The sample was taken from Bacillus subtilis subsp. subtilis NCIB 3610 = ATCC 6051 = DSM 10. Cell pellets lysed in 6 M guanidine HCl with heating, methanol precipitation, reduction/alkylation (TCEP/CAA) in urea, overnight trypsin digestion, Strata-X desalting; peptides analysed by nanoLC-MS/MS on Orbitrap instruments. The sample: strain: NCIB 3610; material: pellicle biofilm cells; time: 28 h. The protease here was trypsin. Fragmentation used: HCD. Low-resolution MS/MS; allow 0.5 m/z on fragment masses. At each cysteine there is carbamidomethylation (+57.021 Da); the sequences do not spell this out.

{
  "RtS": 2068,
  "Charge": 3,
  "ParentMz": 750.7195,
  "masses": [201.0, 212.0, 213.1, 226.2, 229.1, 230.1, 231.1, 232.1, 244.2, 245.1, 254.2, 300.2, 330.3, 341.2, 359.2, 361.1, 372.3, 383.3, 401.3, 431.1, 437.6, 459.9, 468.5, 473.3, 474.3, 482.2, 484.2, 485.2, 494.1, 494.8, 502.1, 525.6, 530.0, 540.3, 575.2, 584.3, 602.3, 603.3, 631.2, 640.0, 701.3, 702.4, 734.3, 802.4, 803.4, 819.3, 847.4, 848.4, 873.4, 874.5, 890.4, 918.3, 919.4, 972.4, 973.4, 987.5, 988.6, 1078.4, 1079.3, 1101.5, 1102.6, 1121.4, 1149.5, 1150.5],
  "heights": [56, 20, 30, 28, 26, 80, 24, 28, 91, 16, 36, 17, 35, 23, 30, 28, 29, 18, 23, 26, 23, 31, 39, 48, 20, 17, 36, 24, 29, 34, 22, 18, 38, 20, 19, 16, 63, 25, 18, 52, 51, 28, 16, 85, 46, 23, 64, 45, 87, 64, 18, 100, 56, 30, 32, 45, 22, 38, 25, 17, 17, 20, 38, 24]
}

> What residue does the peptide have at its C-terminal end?
Residue: lysine (K).

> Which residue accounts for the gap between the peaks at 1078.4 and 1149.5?
The match is alanine (A): gap 71.1, residue mass 71.0.

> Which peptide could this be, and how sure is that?
VLDRFSEACAEVATVETKPK, 0.99

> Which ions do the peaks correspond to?
244.2 [y2], 372.3 [y3], 473.3 [y4], 602.3 [y5], 701.3 [y6], 802.4 [y7], 873.4 [y8], 972.4 [y9], 1101.5 [y10], 468.5 [y13^3+], 213.1 [b2], 484.2 [b4], 847.4 [b7], 918.3 [b8], 459.9 [b8^2+], 1078.4 [b9], 1149.5 [b10], 575.2 [b10^2+], 640.0 [b11^2+], 226.2 [y2-H2O], 584.3 [y5-H2O], 300.2 [a3], 890.4 [a8], 474.3 [y4 M+1], 803.4 [y7 M+1], 848.4 [b7 M+1], 919.4 [b8 M+1], 1079.3 [b9 M+1], 1150.5 [b10 M+1]